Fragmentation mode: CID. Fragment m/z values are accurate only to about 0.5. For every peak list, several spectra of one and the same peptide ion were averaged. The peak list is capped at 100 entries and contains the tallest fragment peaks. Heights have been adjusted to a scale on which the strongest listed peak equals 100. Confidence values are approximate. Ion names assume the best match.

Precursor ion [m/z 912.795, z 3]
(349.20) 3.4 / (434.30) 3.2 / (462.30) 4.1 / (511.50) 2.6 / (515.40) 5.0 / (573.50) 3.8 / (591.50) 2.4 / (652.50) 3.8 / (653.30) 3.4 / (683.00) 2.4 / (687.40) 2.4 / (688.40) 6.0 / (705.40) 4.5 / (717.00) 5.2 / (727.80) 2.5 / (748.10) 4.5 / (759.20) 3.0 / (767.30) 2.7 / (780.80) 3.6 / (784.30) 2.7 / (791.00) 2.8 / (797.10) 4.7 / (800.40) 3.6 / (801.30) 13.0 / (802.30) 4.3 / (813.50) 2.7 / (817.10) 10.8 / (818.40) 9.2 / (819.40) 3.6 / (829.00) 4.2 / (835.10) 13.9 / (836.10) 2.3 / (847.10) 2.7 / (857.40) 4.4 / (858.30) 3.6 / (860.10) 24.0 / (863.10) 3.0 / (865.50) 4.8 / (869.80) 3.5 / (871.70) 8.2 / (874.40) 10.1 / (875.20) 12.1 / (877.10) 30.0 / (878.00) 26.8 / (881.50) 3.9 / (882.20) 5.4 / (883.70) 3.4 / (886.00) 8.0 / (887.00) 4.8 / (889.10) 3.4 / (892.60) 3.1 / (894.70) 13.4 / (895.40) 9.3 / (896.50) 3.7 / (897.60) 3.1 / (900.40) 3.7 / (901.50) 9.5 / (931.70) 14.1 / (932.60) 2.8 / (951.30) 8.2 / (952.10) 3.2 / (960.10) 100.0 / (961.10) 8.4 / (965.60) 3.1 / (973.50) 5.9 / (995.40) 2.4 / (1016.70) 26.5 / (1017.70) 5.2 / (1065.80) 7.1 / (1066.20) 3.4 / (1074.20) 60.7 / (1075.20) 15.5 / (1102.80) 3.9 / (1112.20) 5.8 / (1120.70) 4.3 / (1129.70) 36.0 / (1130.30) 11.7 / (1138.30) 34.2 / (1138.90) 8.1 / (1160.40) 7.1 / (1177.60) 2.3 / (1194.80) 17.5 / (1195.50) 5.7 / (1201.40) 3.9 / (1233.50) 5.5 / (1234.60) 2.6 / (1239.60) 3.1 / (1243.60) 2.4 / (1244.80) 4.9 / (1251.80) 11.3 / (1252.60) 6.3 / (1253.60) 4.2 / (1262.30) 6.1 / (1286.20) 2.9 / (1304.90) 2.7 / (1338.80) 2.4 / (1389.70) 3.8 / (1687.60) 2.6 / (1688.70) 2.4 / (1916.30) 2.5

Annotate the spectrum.
m/z 515.40: y5
m/z 817.10: y15^2+
m/z 874.40: y16^2+ +D
m/z 931.70: y17^2+ +N
m/z 960.10: y18^2+ +G
m/z 1016.70: y19^2+ +L
m/z 1074.20: y20^2+ +D
m/z 1138.30: y21^2+ +Q
m/z 1194.80: y22^2+ +L
m/z 1251.80: y23^2+ +N
m/z 835.10: y23^3+
m/z 349.20: b3 +AYN
m/z 462.30: b4 +L
m/z 705.40: b6 +QD
m/z 818.40: b7 +L
m/z 687.40: b6-H2O
m/z 801.30: b7-NH3
m/z 951.30: y18-H2O^2+ or y18-NH3^2+
m/z 802.30: b7-NH3 isotope
m/z 819.40: b7 isotope

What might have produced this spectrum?
AYNLQDLGNDTVQANLLLQHPADGR - 99%

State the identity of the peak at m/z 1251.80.
The identity of the m/z 1251.80 peak is y23^2+: the last 23 residues (NLQDLGNDTVQANLLLQHPADGR), charge 2+.